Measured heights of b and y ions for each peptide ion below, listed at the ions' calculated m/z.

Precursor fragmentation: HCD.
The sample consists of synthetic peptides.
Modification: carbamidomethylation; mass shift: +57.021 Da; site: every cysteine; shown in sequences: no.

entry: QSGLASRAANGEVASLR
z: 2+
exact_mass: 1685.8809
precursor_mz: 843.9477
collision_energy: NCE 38
mz: [175.119,216.098,273.119,288.203,375.235,446.272,457.241,545.341,571.781,651.350,656.834,674.383,700.374,731.405,736.402,842.448,845.448,916.485,956.491,987.522,1142.555,1241.623,1312.660]
intensity: [100,30,25,9,7,21,5,44,11,7,5,7,9,26,5,9,39,46,7,65,53,5,11]
assignment: ["y1","b2","b3","y2","y3","y4","b5","y5","b12^2","y13^2","b14^2","y6","b7","y7","y15^2","b9","y8","y9","b10","y10","b12","b13","b14"]

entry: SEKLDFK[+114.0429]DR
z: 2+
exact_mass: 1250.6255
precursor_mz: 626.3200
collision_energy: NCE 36
mz: [175.119,217.082,290.146,345.177,458.261,518.283,532.284,573.288,679.352,794.379,907.463,1035.558]
intensity: [22,8,7,4,13,17,9,5,59,95,100,22]
assignment: ["y1","b2","y2","b3","b4","y7^2","y3","b5","y4","y5","y6","y7"]

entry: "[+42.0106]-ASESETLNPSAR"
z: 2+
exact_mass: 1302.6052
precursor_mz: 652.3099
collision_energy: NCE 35
mz: [175.119,201.087,246.156,329.188,330.130,333.188,417.162,430.241,444.233,544.284,546.204,647.252,657.368,758.416,887.458,974.490,1103.533]
intensity: [27,25,5,2,22,4,10,100,4,61,2,4,36,53,28,51,4]
assignment: ["y1","b2","y2","y6^2","b3","y3","b4","y4","y8^2","y5","b5","b6","y6","y7","y8","y9","y10"]